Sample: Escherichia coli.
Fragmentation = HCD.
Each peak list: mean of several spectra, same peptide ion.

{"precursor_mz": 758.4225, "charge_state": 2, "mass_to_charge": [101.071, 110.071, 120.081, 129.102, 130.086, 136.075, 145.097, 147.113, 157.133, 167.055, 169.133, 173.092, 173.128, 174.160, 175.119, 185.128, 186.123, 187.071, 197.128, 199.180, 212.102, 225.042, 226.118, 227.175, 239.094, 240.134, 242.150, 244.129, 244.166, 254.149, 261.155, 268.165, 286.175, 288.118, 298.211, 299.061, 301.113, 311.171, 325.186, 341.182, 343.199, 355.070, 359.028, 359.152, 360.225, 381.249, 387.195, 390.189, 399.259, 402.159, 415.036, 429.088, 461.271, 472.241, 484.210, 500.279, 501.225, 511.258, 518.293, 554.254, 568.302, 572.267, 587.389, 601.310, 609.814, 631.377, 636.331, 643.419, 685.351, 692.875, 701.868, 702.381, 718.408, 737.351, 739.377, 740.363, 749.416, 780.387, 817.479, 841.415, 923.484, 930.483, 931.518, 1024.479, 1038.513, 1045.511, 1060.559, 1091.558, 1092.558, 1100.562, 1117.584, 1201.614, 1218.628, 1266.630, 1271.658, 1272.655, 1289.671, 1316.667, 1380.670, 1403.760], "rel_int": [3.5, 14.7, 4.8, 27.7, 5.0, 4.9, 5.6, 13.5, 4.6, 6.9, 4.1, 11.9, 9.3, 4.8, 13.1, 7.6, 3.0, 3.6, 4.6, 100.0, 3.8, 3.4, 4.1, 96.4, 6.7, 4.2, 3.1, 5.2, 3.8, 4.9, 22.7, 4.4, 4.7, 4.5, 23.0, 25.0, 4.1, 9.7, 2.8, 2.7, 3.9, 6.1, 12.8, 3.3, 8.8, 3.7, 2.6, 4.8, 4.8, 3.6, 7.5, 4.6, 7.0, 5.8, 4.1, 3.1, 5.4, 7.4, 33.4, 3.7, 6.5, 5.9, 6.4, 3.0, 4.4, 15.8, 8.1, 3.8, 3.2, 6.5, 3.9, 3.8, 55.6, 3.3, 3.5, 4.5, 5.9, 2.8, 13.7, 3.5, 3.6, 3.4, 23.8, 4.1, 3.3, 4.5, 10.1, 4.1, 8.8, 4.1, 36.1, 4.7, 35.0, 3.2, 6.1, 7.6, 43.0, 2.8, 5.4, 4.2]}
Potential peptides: {"ILATGENVSLGTVNK": "confident, 99%"}
Intensity explained: 69%
Species: Escherichia coli
Order not shown by the fragments: none
Peak assignments: 129.102 y1-H2O, 130.086 y1-NH3, 145.097 internal AT-CO, 147.113 y1, 157.133 internal LA-CO, 173.092 internal AT, 185.128 internal LA, 187.071 internal GE, 199.180 a2, 227.175 b2, 244.129 y2-NH3, 261.155 y2, 268.165 internal LAT-H2O, 286.175 internal LAT, 288.118 internal TGE, 298.211 b3, 301.113 internal GEN, 343.199 y3-NH3, 359.152 internal ATGE, 360.225 y3, 381.249 b4-H2O, 399.259 b4, 402.159 internal TGEN, 461.271 y4, 500.279 y5-H2O, 518.293 y5, 601.310 y12-NH3++, 609.814 y12++, 631.377 y6, 636.331 y13-H2O++, 692.875 y14-H2O++, 718.408 y7, 749.416 prec-H2O++, 817.479 y8, 931.518 y9, 1060.559 y10, 1100.562 y11-NH3, 1117.584 y11, 1201.614 y12-NH3, 1218.628 y12, 1271.658 y13-H2O, 1272.655 y13-H2O isotope, 1289.671 y13